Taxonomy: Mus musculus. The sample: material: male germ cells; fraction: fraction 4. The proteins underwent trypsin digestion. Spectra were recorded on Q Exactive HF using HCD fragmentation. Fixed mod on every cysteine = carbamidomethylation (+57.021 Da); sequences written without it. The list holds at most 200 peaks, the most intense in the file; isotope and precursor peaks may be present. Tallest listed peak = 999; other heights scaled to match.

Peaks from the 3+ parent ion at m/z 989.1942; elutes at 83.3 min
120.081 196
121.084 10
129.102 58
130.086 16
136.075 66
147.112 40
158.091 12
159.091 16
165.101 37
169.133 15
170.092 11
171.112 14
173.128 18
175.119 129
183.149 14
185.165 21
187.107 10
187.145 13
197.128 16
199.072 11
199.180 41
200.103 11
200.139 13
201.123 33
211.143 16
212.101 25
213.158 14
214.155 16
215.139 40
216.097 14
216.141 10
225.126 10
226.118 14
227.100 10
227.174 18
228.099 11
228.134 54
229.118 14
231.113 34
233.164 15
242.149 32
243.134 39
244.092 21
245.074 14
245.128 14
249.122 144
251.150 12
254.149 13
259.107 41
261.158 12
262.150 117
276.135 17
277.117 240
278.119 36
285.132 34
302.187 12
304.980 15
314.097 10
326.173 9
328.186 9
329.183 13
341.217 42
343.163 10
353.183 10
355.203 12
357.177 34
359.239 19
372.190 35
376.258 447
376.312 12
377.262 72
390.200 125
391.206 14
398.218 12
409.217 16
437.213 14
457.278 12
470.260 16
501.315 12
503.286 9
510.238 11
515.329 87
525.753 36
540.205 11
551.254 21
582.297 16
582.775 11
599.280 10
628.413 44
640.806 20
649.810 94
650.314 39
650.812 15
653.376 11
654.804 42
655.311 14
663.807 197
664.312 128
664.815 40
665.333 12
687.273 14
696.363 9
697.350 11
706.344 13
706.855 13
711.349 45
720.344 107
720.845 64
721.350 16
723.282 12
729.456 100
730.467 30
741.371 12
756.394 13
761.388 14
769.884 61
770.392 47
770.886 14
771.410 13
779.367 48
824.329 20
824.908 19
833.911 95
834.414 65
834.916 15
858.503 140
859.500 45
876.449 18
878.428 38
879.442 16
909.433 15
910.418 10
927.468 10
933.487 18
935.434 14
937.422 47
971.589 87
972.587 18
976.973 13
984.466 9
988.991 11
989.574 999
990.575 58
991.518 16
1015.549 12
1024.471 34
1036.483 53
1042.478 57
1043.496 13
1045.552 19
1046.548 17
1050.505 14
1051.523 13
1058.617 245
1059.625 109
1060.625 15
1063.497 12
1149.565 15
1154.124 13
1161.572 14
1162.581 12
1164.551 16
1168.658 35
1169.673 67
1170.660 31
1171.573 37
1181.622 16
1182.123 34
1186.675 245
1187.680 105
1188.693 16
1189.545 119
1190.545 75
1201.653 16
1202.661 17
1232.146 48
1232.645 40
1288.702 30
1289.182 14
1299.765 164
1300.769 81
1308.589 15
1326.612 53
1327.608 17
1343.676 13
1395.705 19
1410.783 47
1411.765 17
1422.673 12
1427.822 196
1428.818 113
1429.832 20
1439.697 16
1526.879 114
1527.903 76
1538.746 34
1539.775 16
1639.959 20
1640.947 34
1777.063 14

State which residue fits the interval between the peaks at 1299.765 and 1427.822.
Peak-to-peak difference 128.057; matches glutamine (Q), residue mass 128.059.

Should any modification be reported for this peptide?
No, none to report.

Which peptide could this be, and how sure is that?
EFLLTGHEDFHLVQIQSLETLGVLAR (confidence 99%)

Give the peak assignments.
- y1 +R, 175.119
- y3 +LA, 359.239
- y5 +GV, 515.329
- y6 +L, 628.413
- y7 +T, 729.456
- y8 +E, 858.503
- y9 +L, 971.589
- y10 +S, 1058.617
- y11 +Q, 1186.675
- y12 +I, 1299.765
- y13 +Q, 1427.822
- y14 +V, 1526.879
- y15 +L, 1639.959
- y21^2, 1181.622
- y22^2 +T, 1232.146
- y23^2 +L, 1288.702
- b2 +EF, 277.117
- b3 +L, 390.200
- b4 +L, 503.286
- b8, 927.468
- b9 +D, 1042.478
- b10 +F, 1189.545
- b11 +H, 1326.612
- b11^2, 663.807
- b12 +L, 1439.697
- b12^2, 720.344
- b13 +V, 1538.746
- b13^2, 769.884
- b14^2 +Q, 833.911
- y1-17, 158.091
- y11-18, 1168.658
- y13-17, 1410.783
- b2-18, 259.107
- b3-18, 372.190
- b8-18, 909.433
- b9-18, 1024.471
- b11-18, 1308.589
- b11-18^2, 654.804
- b12-18^2, 711.349
- b14-18^2, 824.908
- b18-18^2, 1045.552
- a2, 249.122
- internal LG, 171.112
- internal SL-28, 173.128
- internal LV-28, 185.165
- internal LT-28, 187.145
- internal LT-18, 197.128
- internal LL-28, 199.180
- internal VQ-28, 200.139
- internal SL, 201.123
- internal LV, 213.158
- internal QI-28, 214.155
- internal LT, 215.139
- internal QS, 216.097
- internal LL, 227.174
- internal VQ, 228.134
- internal FL-28, 233.164
- internal QI, 242.149
- internal LE, 243.134
- internal ED, 245.074
- internal HL, 251.150
- internal FL, 261.158
- internal FH, 285.132
- internal IQS, 329.183
- internal LVQ, 341.217
- internal FHL, 398.218
- internal LTGH, 409.217
- imm F, 120.081
- imm F isotope, 121.084
- internal LT isotope, 216.141
- b2 isotope, 278.119
- b3 isotope, 391.206
- b11-18^2 isotope, 655.311
- b11^2 isotope, 664.312
- b11^2 2nd isotope, 664.815
- b12^2 isotope, 720.845
- b12^2 2nd isotope, 721.350
- b13^2 isotope, 770.392
- b13^2 2nd isotope, 770.886
- b14^2 isotope, 834.414
- b14^2 2nd isotope, 834.916
- y8 isotope, 859.500
- y9 isotope, 972.587
- y10 isotope, 1059.625
- y10 2nd isotope, 1060.625
- y21^2 isotope, 1182.123
- y11 isotope, 1187.680
- y11 2nd isotope, 1188.693
- b10 isotope, 1190.545
- y22^2 isotope, 1232.645
- y12 isotope, 1300.769
- b11 isotope, 1327.608
- y13 isotope, 1428.818
- y13 2nd isotope, 1429.832

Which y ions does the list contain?
y1, y3, y5, y6, y7, y8, y9, y10, y11, y12, y13, y14, y15, y21, y22 and y23.

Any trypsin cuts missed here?
Zero.

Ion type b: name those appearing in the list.
b2, b3, b4, b8, b9, b10, b11, b12, b13 and b14.